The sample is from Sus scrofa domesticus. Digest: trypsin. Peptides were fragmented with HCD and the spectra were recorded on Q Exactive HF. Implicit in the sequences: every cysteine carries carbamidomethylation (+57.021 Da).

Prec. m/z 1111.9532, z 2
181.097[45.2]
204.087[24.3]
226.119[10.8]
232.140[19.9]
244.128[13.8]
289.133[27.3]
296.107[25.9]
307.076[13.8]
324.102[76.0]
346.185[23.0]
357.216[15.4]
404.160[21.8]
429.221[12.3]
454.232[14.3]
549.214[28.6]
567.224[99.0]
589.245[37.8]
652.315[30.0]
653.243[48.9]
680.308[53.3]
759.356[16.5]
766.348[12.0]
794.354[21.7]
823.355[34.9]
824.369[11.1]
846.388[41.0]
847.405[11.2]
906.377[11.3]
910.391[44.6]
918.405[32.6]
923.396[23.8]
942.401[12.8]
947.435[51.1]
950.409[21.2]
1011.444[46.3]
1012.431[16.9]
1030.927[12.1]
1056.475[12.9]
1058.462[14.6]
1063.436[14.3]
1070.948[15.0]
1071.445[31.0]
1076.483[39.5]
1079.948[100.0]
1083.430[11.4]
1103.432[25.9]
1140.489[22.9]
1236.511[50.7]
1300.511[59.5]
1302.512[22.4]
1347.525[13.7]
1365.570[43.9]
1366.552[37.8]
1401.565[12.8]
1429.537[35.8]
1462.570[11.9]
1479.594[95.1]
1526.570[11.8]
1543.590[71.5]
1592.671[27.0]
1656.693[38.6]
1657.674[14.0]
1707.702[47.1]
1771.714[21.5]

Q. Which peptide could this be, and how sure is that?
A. YCKDINECETSGICM[Oxidation]NGR
Assignment confidence: firm, 99%
Could also be: -

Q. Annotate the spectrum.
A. 232.140 -> y2, 244.128 -> int(KD), 289.133 -> int(CK), 296.107 -> a2, 324.102 -> b2, 346.185 -> y3, 357.216 -> int(KDI), 404.160 -> int(CKD), 429.221 -> y4-CH4SO, 549.214 -> b4-H2O, 567.224 -> b4, 652.315 -> a5, 653.243 -> y5, 680.308 -> b5, 759.356 -> y7-CH4SO, 766.348 -> y6, 794.354 -> b6, 823.355 -> y7, 846.388 -> y8-CH4SO, 906.377 -> b7-NH3, 910.391 -> y8, 918.405 -> y16-CH4SO++, 923.396 -> b7, 947.435 -> y9-CH4SO, 950.409 -> y16++, 1011.444 -> y9, 1076.483 -> y10-CH4SO, 1079.948 -> p-CH4SO++, 1083.430 -> b8, 1103.432 -> p-NH3++, 1140.489 -> y10, 1236.511 -> y11-CH4SO, 1300.511 -> y11, 1429.537 -> y12, 1479.594 -> y13-CH4SO, 1526.570 -> y13-NH3, 1543.590 -> y13, 1656.693 -> y14, 1707.702 -> y15-CH4SO, 1771.714 -> y15

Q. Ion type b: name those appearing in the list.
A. b2, b4, b5, b6, b7 and b8.